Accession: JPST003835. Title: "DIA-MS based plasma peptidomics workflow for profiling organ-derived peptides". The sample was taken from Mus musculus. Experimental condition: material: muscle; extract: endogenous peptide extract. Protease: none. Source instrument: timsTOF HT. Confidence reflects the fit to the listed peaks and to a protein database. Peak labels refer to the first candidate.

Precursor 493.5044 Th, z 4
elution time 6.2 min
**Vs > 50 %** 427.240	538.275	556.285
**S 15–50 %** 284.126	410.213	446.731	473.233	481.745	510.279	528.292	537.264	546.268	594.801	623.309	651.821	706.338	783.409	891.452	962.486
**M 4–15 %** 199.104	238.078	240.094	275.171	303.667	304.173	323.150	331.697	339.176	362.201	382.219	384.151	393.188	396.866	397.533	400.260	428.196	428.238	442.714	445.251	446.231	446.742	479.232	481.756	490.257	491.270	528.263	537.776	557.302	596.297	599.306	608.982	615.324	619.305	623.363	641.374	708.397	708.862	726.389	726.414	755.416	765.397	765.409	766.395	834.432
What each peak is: 275.17 is y3 +GAK; 362.20 is y4 +S; 490.26 is y5 +Q; 619.31 is y6 +E; 706.34 is y7 +S; 834.43 is y8 +K; 891.45 is y9 +G; 446.23 is y9^2; 962.49 is y10 +A; 481.75 is y10^2; 546.27 is y11^2 +E; 594.80 is y12^2 +P; 396.87 is y12^3; 623.31 is y13^2 +G; 651.82 is y14^2 +G; 556.29 is b5; 726.39 is b7 +IG; 783.41 is b8 +G; 537.26 is b16^3; 473.23 is y5-17; 339.18 is b3-18; 410.21 is b4-18; 538.28 is b5-18; 765.40 is b8-18; 766.40 is b8-17; 528.29 is a5; 755.42 is a8; 284.13 is internal GPE; 427.24 is internal ARAQ
Proposed peptides:
* EARAQIGGPEAGKSEQSGAK (prob. 99%)
Mods: none | Chemical formula: C80H135N27O31 | Calculated mass: 1969.9817 Da | Precursor error: +3.4 ppm | Bond coverage: 13 of 19 | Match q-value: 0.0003 | From protein: Heat shock protein beta-1 (Hspb1, P14602) | Protein's organism: Mus musculus | Measured neutral mass: 1969.988 Da